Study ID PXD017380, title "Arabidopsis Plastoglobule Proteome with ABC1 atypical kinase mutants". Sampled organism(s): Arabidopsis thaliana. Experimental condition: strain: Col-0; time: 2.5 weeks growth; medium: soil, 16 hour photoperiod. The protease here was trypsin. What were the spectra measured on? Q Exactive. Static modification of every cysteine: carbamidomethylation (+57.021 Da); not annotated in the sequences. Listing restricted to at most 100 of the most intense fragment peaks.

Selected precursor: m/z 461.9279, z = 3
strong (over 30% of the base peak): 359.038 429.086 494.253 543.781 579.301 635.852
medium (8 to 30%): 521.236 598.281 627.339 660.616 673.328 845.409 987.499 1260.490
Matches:
1. ILAVGEKWENPK: highly likely
Formula: C64H102N16O18 | Explained intensity: 54% | Bond coverage: 5 of 11 | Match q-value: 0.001 | Residues whose order the peaks leave open: G5-K7, W8-K12
Annotation: 673.328 [y5], 987.499 [y8 +GEK], 494.253 [y8(2+)], 543.781 [y9(2+) +V], 579.301 [y10(2+) +A], 635.852 [y11(2+) +L], 627.339 [y11-17(2+)]